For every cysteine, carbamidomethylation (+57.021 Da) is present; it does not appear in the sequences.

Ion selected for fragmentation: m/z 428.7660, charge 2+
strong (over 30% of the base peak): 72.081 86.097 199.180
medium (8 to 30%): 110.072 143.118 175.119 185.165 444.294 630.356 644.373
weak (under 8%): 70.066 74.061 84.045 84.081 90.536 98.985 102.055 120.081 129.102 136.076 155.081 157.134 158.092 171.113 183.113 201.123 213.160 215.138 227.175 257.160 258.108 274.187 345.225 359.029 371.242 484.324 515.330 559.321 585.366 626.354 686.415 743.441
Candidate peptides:
1. LLADAVVR: very strong, 99%
PTMs: none; Monoisotopic mass: 855.5178 Da; Intensity explained: 69%
Fragment matches: 175.119 = y1 +R, 274.187 = y2 +V, 444.294 = y4 +AV, 559.321 = y5 +D, 630.356 = y6 +A, 743.441 = y7 +L, 227.175 = b2 +LL, 158.092 = y1-NH3, 257.160 = y2-NH3, 199.180 = a2, 143.118 = int(AV-CO), 171.113 = int(AV), 258.108 = int(ADA), 72.081 = imm V, 86.097 = imm L/I

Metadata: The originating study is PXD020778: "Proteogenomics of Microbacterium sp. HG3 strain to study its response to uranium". The biological source of the sample is Microbacterium sp. Sample details: strain: HG3. The protein sample was treated with trypsin for digestion. Mass spectrometer: Q Exactive HF.